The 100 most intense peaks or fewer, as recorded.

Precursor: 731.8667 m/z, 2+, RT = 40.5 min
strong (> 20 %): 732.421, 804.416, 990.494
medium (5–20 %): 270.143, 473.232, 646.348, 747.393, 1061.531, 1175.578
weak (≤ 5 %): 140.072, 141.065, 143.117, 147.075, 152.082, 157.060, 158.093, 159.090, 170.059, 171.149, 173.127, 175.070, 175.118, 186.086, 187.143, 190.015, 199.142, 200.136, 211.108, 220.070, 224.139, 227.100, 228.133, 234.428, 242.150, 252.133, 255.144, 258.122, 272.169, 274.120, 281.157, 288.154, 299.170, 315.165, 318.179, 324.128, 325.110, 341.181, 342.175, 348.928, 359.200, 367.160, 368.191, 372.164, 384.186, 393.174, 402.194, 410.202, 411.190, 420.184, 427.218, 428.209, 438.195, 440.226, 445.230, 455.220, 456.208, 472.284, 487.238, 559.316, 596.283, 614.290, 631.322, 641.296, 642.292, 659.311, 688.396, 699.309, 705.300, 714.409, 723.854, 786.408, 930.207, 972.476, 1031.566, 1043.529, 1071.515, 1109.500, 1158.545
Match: SSLNAWGTSSLSPR
Probability correct: 99%
Competing matches: n/a
Chemical formula: C62H99N19O22
Calculated monoisotopic mass: 1461.7212 Da
Precursor error: -1.6 ppm
Assignments: a2 (147.075); b2-H2O (157.060); y1-NH3 (158.093); imm. W (159.090); b2 (175.070); y1 (175.118); int(NA) (186.086); int(LN-CO) (200.136); int(LN) (228.133); y2-NH3 (255.144); int(AW) (258.122); b3-H2O (270.143); y2 (272.169); b3 (288.154); int(LNA) (299.170); int(SLN) (315.165); y3-NH3 (342.175); y3 (359.200); int(NAW) (372.164); b4-H2O (384.186); b4 (402.194); b5-H2O (455.220); b5-NH3 (456.208); y4 (472.284); b5 (473.232); y9-NH3++ (487.238); y5 (559.316); b6-H2O (641.296); y6 (646.348); b6 (659.311); b7-NH3 (699.309); y7 (747.393); y8-H2O (786.408); y8 (804.416); y9-H2O (972.476); y9 (990.494); y10-H2O (1043.529); y10 (1061.531); y11-NH3 (1158.545); y11 (1175.578)

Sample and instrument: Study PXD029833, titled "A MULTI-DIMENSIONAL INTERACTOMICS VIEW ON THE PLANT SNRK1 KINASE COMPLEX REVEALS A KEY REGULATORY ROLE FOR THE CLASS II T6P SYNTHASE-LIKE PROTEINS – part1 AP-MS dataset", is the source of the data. The sample was taken from Arabidopsis thaliana. Enzyme used for proteolysis: trypsin.